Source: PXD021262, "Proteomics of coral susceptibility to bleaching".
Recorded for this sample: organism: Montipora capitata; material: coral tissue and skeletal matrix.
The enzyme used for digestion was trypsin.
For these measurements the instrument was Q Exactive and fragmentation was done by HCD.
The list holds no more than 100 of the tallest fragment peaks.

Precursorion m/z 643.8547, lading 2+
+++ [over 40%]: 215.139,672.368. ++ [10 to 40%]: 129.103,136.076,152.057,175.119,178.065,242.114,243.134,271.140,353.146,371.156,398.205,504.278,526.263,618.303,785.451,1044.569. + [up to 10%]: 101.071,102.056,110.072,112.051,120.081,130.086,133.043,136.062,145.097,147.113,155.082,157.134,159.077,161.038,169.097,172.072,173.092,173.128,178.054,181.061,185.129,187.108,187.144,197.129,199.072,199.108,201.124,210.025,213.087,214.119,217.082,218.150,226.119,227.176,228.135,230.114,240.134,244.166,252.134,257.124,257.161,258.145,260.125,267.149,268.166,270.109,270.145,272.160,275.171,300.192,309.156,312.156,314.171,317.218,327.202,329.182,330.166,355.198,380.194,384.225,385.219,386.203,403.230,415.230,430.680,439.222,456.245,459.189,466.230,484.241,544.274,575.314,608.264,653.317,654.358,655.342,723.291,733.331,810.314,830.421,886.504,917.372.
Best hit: IESATIPATQQK
Confidence in the match: 99%
Modifications: none; Elemental formula: C55H95N15O20; Error: +5.5 ppm; Explained intensity: 52%; Cleavages seen: 10 of 11; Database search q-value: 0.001; Neutral mass: 1285.695 Da
Fragment ions: Imm-Q at 101.071, Imm-E at 102.056, y1-H2O at 129.103, y1-NH3 at 130.086, y1 at 147.113, a2 at 215.139, internal SAT-H2O at 242.114, b2 at 243.134, internal PAT-H2O at 252.134, y2-H2O at 257.161, y2-NH3 at 258.145, internal SAT at 260.125, internal PAT at 270.145, y2 at 275.171, b3-H2O at 312.156, b3 at 330.166, y7-H2O++ at 384.225, y3-H2O at 385.219, y3-NH3 at 386.203, internal PATQ at 398.205, y3 at 403.230, b5-H2O at 484.241, y4 at 504.278, internal PATQQ at 526.263, y5 at 575.314, y6-H2O at 654.358, y6-NH3 at 655.342, y6 at 672.368, y7 at 785.451, y8 at 886.504, y10 at 1044.569